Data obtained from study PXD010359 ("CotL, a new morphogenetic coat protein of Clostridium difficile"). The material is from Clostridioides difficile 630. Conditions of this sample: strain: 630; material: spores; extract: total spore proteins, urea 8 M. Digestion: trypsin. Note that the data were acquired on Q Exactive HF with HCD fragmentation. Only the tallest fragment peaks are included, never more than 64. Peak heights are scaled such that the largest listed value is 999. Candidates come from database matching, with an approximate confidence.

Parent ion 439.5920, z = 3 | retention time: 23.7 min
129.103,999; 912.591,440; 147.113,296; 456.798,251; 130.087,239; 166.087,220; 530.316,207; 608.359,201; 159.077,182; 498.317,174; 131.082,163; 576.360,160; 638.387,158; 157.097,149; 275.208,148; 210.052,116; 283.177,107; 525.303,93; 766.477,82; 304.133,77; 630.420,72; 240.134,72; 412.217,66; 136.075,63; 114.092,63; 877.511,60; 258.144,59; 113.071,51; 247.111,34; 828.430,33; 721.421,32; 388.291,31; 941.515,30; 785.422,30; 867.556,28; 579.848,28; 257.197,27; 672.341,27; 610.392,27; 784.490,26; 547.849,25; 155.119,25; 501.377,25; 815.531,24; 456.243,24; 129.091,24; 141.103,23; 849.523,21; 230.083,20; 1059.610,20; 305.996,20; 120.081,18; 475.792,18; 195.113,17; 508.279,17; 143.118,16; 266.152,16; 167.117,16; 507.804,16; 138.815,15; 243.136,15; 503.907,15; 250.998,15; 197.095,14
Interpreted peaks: y1-H2O = 129.103, y1-NH3 = 130.087, a2 = 131.082, y1 = 147.113, int GV = 157.097, b2 = 159.077, b3-H2O = 240.134, int EL = 243.136, int VM(+15.99) = 247.111, y2-H2O = 257.197, b3 = 258.144, y2 = 275.208, int PK(+57.02) = 283.177, int GVM(+15.99) = 304.133, y3 = 388.291, int PK(+57.02)E = 412.217, b8-H2O++ = 456.243, y7++ = 456.798, y8-CH4SO++ = 498.317, y4 = 501.377, int PK(+57.02)EL = 525.303, y8++ = 530.316, y9-CH4SO++ = 547.849, y10-CH4SO++ = 576.360, y9++ = 579.848, y10++ = 608.359, y5 = 630.420, int PK(+57.02)ELI = 638.387, int PK(+57.02)ELIK = 766.477, y6 = 815.531, y7 = 912.591, y8 = 1059.610
Possible identities:
1. TGVM(+15.99)PK(+57.02)ELIKK: 90%
Modifications: oxidation on M4 and carbamidomethylation on K6
Chemical formula: C58H105N15O17S
Calculated mass: 1315.7534 Da
Precursor mass error: +0.6 ppm
Intensity explained: 80%
Bond coverage: 10 of 10
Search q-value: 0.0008
Source protein: Acyl-CoA dehydrogenase, short-chain specific (acdB, Q188I5)
Organism: Clostridioides difficile
Precursor neutral mass: 1315.754 Da